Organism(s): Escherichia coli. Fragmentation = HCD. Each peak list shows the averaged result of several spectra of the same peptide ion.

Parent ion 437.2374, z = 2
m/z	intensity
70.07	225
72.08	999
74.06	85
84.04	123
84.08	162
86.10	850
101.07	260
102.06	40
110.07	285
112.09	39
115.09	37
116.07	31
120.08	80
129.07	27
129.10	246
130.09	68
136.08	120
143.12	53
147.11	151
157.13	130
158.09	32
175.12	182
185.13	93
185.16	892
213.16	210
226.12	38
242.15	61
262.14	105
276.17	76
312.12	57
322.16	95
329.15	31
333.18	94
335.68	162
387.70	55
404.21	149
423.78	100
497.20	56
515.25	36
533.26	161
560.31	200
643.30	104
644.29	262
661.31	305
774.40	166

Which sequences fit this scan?
VLQEAADK
Certainty: 0.99

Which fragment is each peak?
V immonium at 72.08 | a2 at 185.16 | L/I immonium at 86.10 | y6 at 661.31 | y6-17 at 644.29 | Q immonium at 101.07 | y1-18 at 129.10 | b2 at 213.16 | y7 at 774.40 | K-17 immonium at 84.08 | y5 at 533.26 | y1 at 147.11 | y4 at 404.21 | E-18 immonium at 84.04 | y2 at 262.14 | y6-18 at 643.30 | y6-18^2 at 322.16 | y3 at 333.18 | y1-17 at 130.09 | LQ internal at 242.15 | y7^2 at 387.70 | E immonium at 102.06 | y5-18 at 515.25 | QEA internal at 329.15

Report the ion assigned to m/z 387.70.
m/z 387.70 = y7^2; the last 7 residues (LQEAADK), charge 2+.